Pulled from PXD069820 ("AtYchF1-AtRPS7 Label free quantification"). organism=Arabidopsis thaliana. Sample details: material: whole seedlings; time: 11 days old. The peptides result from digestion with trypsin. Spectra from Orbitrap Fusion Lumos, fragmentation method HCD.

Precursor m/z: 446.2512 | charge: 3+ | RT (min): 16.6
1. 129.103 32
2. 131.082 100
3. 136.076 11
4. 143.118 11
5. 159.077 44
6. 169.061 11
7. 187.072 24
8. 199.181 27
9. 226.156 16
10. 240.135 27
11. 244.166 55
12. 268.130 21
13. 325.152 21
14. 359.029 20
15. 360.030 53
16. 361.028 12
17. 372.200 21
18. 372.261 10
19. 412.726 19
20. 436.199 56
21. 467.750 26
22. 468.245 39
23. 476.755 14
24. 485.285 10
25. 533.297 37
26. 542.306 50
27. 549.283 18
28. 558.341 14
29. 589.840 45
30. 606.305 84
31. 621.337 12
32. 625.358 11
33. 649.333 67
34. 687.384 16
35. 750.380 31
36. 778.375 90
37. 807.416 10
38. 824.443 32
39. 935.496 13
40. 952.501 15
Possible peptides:
1) SALIQHEWKPK: 0.99
PTMs: none; Chemical formula: C62H97N17O16; Theoretical neutral mass: 1335.7299 Da; Precursor mass error: +1.4 ppm; Explained intensity: 44%; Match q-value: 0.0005
Matched peaks: y1-H2O at 129.103, a2 at 131.082, b2 at 159.077, y2-H2O at 226.156, y2 at 244.166, y3 at 372.261, y6++ at 412.726, y7-H2O++ at 467.750, y7-NH3++ at 468.245, y7++ at 476.755, y8++ at 533.297, y4 at 558.341, y9++ at 589.840, y10++ at 625.358, y5 at 687.384, y6-NH3 at 807.416, y6 at 824.443, y7 at 952.501